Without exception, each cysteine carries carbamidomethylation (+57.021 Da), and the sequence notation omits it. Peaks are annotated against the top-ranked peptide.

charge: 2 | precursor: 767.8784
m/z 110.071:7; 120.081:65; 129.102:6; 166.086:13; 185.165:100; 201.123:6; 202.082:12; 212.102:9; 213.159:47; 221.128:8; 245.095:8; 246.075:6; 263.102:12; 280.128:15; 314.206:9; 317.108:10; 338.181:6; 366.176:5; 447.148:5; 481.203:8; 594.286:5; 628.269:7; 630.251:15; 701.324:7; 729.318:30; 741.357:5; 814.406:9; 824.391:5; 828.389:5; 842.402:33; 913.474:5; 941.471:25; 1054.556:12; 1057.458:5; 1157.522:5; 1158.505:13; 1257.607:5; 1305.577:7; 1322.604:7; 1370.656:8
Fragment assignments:
mz,ion
110.071,imm H
120.081,imm F
166.086,y1
185.165,a2
201.123,internal VT
202.082,internal SN
213.159,b2
263.102,y2-NH3
280.128,y2
314.206,b3
366.176,internal EHV
481.203,y4
594.286,y5
814.406,a7
824.391,b7-H2O
842.402,b7
913.474,a8
941.471,b8
1054.556,b9
1057.458,y9-NH3
1305.577,y11-NH3
1322.604,y11
First choice: IVTFDEHVISNNF, probability 99%
Modified residues: none | Elemental formula: C70H103N17O22 | Mass error: -2.7 ppm | Share of listed intensity explained: 73% | Source protein: Rap1 GTPase-activating protein 1 (RAP1GAP, P47736) | Protein positions: 181-193 | Protein's organism: Homo sapiens | Precursor neutral mass: 1533.742 Da

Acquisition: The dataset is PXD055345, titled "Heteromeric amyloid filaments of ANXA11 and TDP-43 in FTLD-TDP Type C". The biological material was derived from Homo sapiens. Conditions of this sample: material: prefrontal cortex, sarkosyl-insoluble filament extract; clinical group: FTLD-TDP type C; extract: sarkosyl-insoluble, chymotrypsin digest; fraction: 4. Digest: chymotrypsin. Acquisition: HCD on Q Exactive Plus.